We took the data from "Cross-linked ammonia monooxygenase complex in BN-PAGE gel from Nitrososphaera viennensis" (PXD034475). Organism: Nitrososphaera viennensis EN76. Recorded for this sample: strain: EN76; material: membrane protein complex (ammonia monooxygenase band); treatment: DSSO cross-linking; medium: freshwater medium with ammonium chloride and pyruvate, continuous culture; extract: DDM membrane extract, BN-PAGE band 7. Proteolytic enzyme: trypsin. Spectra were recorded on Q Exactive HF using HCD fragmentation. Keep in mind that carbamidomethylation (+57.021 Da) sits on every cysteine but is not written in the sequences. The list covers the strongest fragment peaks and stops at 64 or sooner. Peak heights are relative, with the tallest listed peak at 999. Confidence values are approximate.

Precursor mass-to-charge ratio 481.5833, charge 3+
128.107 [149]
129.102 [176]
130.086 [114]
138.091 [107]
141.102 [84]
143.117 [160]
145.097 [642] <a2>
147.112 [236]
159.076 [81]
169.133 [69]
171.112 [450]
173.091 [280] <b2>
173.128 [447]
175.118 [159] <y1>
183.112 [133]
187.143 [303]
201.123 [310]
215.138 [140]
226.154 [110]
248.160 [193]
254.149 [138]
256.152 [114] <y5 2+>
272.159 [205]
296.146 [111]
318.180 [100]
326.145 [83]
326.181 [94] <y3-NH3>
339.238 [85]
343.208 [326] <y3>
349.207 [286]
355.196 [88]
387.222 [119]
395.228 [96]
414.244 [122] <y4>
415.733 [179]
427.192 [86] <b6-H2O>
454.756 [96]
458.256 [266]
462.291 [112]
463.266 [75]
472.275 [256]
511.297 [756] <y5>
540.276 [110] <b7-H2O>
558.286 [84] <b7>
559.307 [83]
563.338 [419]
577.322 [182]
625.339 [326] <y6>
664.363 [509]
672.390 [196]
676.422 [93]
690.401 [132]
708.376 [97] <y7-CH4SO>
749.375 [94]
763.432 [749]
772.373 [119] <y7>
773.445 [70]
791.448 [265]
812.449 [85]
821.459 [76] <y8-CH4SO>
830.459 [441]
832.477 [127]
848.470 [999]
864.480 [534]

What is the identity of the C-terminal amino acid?
R, arginine.

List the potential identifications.
1) TAGSAGLLM[Oxidation]NPAPAR | 0.99

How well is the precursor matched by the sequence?
The deviation from the calculated m/z of 481.5855 is -4.6 ppm.

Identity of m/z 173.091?
m/z 173.091 is due to b2, that is, the first 2 residues (TA), charge 1+.

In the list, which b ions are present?
b2 and b7.

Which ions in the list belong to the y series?
y1, y3, y4, y5, y6 and y7.